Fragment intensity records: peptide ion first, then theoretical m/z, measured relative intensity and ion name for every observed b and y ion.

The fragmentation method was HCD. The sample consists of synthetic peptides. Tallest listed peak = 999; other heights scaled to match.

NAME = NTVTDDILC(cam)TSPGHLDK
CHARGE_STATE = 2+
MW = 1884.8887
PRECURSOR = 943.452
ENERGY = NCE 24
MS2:
- (216.098, 300) [b2]
- (262.140, 100) [y2]
- (315.166, 300) [b3]
- (375.224, 100) [y3]
- (416.214, 100) [b4]
- (646.268, 200) [b6]
- (666.357, 599) [y6]
- (753.389, 400) [y7]
- (759.352, 200) [b7]
- (786.372, 400) [y14++]
- (835.906, 400) [y15++]
- (854.437, 300) [y8]
- (872.436, 100) [b8]
- (886.430, 100) [y16++]
- (1014.467, 799) [y9]
- (1127.551, 999) [y10]
- (1133.514, 100) [b10]
- (1240.635, 300) [y11]
- (1355.662, 400) [y12]
- (1470.689, 400) [y13]
- (1571.737, 799) [y14]
- (1670.805, 200) [y15]

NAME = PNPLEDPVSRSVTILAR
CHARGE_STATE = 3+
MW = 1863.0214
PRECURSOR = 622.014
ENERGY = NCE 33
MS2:
- (175.119, 80) [y1]
- (212.103, 280) [b2]
- (309.156, 20) [b3]
- (501.806, 10) [y9++]
- (573.372, 20) [y5]
- (599.867, 919) [y11++]
- (657.380, 150) [y12++]
- (721.902, 260) [y13++]
- (778.444, 150) [y14++]
- (826.970, 999) [y15++]
- (883.992, 100) [y16++]

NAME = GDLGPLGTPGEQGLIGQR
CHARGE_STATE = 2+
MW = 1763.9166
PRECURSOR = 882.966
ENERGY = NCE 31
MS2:
- (175.119, 40) [y1]
- (286.140, 20) [b3]
- (343.161, 30) [b4]
- (360.199, 130) [y3]
- (440.214, 50) [b5]
- (473.283, 60) [y4]
- (527.786, 80) [y10++]
- (553.298, 40) [b6]
- (578.309, 20) [y11++]
- (586.367, 10) [y5]
- (610.320, 20) [b7]
- (643.389, 60) [y6]
- (711.367, 60) [b8]
- (711.889, 110) [y14++]
- (740.399, 50) [y15++]
- (771.447, 80) [y7]
- (900.490, 20) [y8]
- (957.511, 70) [y9]
- (1054.564, 999) [y10]
- (1155.612, 130) [y11]
- (1212.633, 300) [y12]
- (1325.717, 30) [y13]
- (1422.770, 50) [y14]
- (1479.791, 20) [y15]

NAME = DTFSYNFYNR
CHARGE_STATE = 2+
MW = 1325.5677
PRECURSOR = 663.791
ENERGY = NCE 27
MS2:
- (175.119, 50) [y1]
- (217.082, 210) [b2]
- (289.162, 80) [y2]
- (364.150, 60) [b3]
- (438.704, 30) [y6++]
- (451.182, 70) [b4]
- (452.225, 210) [y3]
- (555.754, 110) [y8++]
- (599.294, 240) [y4]
- (614.246, 10) [b5]
- (713.337, 599) [y5]
- (875.357, 20) [b7]
- (876.400, 609) [y6]
- (963.432, 999) [y7]
- (1110.500, 360) [y8]

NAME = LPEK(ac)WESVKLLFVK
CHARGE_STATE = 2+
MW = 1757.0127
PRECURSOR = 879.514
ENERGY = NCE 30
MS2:
- (147.113, 240) [y1]
- (211.144, 180) [b2]
- (246.181, 250) [y2]
- (340.187, 130) [b3]
- (393.250, 350) [y3]
- (506.334, 160) [y4]
- (510.292, 370) [b4]
- (619.418, 60) [y5]
- (626.850, 70) [b10++]
- (696.372, 130) [b5]
- (709.924, 170) [y11++]
- (747.513, 70) [y6]
- (774.445, 140) [y12++]
- (822.972, 999) [y13++]
- (825.414, 130) [b6]
- (933.613, 180) [y8]
- (1011.515, 160) [b8]
- (1062.656, 250) [y9]
- (1248.735, 370) [y10]
- (1252.694, 80) [b10]
- (1365.778, 50) [b11]
- (1418.841, 60) [y11]
- (1547.883, 60) [y12]

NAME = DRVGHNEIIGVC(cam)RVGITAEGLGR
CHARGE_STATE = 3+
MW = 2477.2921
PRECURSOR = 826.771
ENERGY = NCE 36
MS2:
- (175.119, 888) [y1]
- (272.135, 222) [b2]
- (340.167, 259) [b6++]
- (402.246, 629) [y4]
- (404.688, 999) [b7++]
- (461.230, 259) [b8++]
- (546.283, 222) [b10++]
- (602.326, 222) [y6]
- (703.373, 333) [y7]
- (722.888, 259) [y14++]
- (779.430, 296) [y15++]
- (808.370, 296) [b7]
- (835.972, 444) [y16++]
- (873.479, 481) [y9]
- (888.470, 185) [b16++]
- (957.515, 296) [y18++]
- (972.547, 592) [y10]
- (1039.034, 407) [b19++]
- (1054.555, 481) [y20++]
- (1067.545, 481) [b20++]
- (1104.089, 407) [y21++]
- (1152.598, 222) [b22++]